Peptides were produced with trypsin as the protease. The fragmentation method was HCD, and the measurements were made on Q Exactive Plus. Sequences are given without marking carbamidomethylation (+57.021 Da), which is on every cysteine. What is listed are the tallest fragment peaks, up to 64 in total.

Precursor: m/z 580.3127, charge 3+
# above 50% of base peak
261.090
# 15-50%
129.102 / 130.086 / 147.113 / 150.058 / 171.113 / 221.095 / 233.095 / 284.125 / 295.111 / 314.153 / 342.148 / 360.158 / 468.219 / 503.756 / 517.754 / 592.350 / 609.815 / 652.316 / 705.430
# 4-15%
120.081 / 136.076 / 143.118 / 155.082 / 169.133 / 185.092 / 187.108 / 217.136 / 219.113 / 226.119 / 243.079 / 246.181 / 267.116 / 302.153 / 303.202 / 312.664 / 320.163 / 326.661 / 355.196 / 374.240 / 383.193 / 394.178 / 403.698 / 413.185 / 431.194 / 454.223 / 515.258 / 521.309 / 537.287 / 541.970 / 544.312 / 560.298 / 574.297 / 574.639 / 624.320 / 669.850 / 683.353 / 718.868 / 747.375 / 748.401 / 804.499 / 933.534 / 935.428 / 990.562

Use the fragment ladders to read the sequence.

With a charge of 3+, the precursor at m/z 580.3127 amounts to 1737.916 Da as a neutral molecule.

y ladder from the C-terminus, baseline water + proton = 19.018:
y1 147.113: +128.095 = K
y2 246.181: +99.068 = V
y3 303.202: +57.021 = G
y4 374.240: +71.038 = A
y5 521.309: +147.069 = F
y6 592.350: +71.041 = A
y7 705.430: +113.080 = L/I
y8 804.499: +99.069 = V
y9 933.534: +129.035 = E
y10 990.562: +57.028 = G
From the end of the y ladder to the whole peptide (MH+): 748.36 = a stretch of undetermined residues

b ions read from the N-terminal end; the starting point is a proton (1.007):
b ion 515.258: +514.251 = a stretch of undetermined residues
b ion 652.316: +137.058 = H
b ion 935.428: +283.112 = a stretch of undetermined residues

b 652.316 plus y 990.562 differs from the neutral mass plus two protons by 97.05 = P

Together the steps give <514.251>HPGEVLAFAGVK, with each open stretch written as its mass. L = Leu or Ile.

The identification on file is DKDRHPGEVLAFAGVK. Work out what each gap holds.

514.251: DKDR, 514.250 by calculation
The whole peptide comes to 1737.916 Da, against 1737.916 measured.

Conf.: 0.99
Matched peaks: 147.113 -> y1+, 246.181 -> y2+, 303.202 -> y3+, 374.240 -> y4+, 521.309 -> y5+, 592.350 -> y6+, 705.430 -> y7+, 804.499 -> y8+, 933.534 -> y9+, 990.562 -> y10+, 544.312 -> y11++, 748.401 -> y14++, 541.970 -> y15+++, 515.258 -> b4+, 652.316 -> b5+, 326.661 -> b5++, 403.698 -> b7++, 935.428 -> b8+, 468.219 -> b8++, 517.754 -> b9++, 574.297 -> b10++, 609.815 -> b11++, 683.353 -> b12++, 718.868 -> b13++, 747.375 -> b14++, 129.102 -> y1-H2O+, 130.086 -> y1-NH3+, 226.119 -> b2-H2O+, 624.320 -> a5+, 574.639 -> precursor-NH3+++, 284.125 -> internal PGE, 383.193 -> internal PGEV, 537.287 -> internal KDRH, 120.081 -> immonium F